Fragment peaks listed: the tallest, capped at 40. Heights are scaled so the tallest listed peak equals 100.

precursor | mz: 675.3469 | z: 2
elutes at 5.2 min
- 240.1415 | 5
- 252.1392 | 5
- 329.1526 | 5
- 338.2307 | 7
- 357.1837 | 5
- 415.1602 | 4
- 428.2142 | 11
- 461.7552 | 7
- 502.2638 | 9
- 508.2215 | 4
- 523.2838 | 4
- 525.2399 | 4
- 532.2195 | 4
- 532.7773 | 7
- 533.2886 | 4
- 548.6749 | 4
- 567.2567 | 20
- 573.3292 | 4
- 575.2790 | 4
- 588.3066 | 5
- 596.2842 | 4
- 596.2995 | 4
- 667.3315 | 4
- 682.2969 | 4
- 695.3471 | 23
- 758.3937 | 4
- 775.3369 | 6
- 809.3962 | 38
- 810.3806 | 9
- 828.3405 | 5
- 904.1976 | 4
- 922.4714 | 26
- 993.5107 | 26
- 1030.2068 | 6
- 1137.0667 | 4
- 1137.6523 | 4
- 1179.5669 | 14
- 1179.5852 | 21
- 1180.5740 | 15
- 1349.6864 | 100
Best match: AVDAALNKYNDR [high, 99%]
Mods: none
Molecular formula: C57H92N18O20
Intensity explained: 65%
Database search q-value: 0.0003
Order not shown by the fragments: A1-V2, Y9-R12
Fragment ions:
ion	m/z
precursor	1349.69
y(6)	809.40
y(8)	993.51
y(7)	922.47
y(5)	695.35
y(4)	567.26
y(10) M+1	1180.57
y(10)	1179.57
b(5)	428.21
y(9)^2+	532.78
b(4)	357.18
b(6)-H2O	523.28

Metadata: The sample was digested using trypsin.